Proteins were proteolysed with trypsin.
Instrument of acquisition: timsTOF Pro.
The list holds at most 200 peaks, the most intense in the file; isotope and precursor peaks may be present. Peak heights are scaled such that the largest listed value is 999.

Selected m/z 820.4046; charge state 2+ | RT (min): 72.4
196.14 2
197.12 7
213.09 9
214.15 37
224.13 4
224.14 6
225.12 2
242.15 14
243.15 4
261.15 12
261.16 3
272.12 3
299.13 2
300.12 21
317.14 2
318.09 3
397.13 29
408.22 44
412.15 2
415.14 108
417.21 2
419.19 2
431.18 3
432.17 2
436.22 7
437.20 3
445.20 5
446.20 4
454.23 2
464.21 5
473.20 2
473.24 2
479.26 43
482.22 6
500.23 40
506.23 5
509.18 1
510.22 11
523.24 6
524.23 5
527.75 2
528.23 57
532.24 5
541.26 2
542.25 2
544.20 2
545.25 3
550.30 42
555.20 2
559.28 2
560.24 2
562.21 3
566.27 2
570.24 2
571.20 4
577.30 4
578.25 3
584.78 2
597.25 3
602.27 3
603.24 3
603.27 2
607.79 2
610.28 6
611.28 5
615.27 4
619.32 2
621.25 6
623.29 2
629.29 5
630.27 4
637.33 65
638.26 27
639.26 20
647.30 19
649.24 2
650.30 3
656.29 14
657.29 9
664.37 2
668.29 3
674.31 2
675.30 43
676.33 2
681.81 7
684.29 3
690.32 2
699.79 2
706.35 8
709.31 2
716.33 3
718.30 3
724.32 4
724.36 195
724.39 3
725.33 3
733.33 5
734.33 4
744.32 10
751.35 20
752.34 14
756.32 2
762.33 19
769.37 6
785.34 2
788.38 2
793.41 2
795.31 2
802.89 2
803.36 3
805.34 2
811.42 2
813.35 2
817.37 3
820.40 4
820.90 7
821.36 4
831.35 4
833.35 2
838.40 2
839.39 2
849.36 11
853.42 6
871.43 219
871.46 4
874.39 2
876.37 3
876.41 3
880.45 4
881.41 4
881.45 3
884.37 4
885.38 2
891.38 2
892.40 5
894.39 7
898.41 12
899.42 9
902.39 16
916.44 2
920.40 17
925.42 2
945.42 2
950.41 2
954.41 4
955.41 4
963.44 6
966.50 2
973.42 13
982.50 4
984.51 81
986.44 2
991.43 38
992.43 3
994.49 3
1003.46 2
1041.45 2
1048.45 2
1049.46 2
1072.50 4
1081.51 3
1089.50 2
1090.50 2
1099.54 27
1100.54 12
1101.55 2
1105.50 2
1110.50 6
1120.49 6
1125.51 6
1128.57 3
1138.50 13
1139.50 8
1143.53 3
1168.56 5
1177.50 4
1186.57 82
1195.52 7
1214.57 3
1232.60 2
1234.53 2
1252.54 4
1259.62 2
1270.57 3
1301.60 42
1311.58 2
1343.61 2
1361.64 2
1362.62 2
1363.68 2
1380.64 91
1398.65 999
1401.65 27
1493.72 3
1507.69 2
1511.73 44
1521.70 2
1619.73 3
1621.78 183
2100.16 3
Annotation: 261.15 [y3], 408.22 [y4], 479.26 [y5], 550.30 [y6], 637.33 [y7], 724.36 [y8], 871.43 [y9], 436.22 [y9²⁺], 984.51 [y10], 1099.54 [y11], 1186.57 [y12], 1301.60 [y13], 1398.65 [y14], 1511.73 [y15], 242.15 [b2], 454.23 [b4], 541.26 [b5], 656.29 [b6], 769.37 [b7], 916.44 [b8], 1003.46 [b9], 619.32 [y7-H2O], 706.35 [y8-H2O], 853.42 [y9-H2O], 966.50 [y10-H2O], 1168.56 [y12-H2O], 584.78 [y12-H2O²⁺], 1380.64 [y14-H2O], 1493.72 [y15-H2O], 224.14 [b2-H2O], 225.12 [b2-NH3], 437.20 [b4-NH3], 524.23 [b5-NH3], 986.44 [b9-NH3], 1143.53 [b11-H2O], 1214.57 [b12-H2O], 1361.64 [b13-H2O], 1362.62 [b13-NH3], 214.15 [a2], 820.40 [precursor²⁺], 213.09 [int(PD)], 300.12 [int(PDS)], 317.14 [int(SSAA)], 318.09 [int(DSD)], 415.14 [int(PDSD)], 431.18 [int(DSDL)], 528.23 [int(PDSDL)], 675.30 [int(PDSDLF)], 657.29 [b6 M+1], 1100.54 [y11 M+1], 1101.55 [y11 M+2]
Assignment: QIPDSDLFSSAAFGGK, 0.99
Modified residues: none
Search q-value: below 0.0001